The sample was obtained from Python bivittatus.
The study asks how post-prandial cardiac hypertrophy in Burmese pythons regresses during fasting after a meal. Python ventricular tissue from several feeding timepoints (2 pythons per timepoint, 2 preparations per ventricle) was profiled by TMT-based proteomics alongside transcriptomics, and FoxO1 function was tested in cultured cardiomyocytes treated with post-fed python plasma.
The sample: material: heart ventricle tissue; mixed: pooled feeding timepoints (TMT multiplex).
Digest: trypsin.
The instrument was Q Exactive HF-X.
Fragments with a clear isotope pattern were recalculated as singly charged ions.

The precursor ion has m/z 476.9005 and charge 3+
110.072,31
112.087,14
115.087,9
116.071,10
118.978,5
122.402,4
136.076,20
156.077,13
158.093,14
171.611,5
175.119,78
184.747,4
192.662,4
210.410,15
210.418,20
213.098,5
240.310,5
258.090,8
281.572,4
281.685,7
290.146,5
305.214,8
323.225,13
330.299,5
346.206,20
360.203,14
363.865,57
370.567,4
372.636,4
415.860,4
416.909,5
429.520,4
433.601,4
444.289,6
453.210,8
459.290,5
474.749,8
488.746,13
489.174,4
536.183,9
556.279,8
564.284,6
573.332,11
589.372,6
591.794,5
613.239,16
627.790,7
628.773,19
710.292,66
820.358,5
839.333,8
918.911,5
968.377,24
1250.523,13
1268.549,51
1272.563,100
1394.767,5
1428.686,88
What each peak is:
y1 +R: 175.119
y2 +D: 290.146
y3 +Y: 453.210
y4 +C(cam): 613.239
y5 +P: 710.292
y6 +E: 839.333
y7 +E: 968.377
b3++ +(tmtpro)-REE: 360.203
b5++ +PC(cam): 488.746
b7++ +YD: 627.790
y1-NH3: 158.093
b2-NH3: 573.332
precursor: 1428.686
int(PC(cam)YD): 536.183
imm. R-NH3: 112.087
imm. Y: 136.076
whole tag: 305.214
ID: (tmtpro)-REEPC(cam)YDR
Reliability: firm
Other candidates: none in contention
PTMs: a TMTpro tag on the N-terminus and carbamidomethylation on C5
Elemental formula: C53[13C]7H94N16[15N]2O20S
Calculated mass: 1427.6788 Da
Error: +0.6 ppm
Measured neutral mass: 1427.680 Da
Stretches of unproven order: none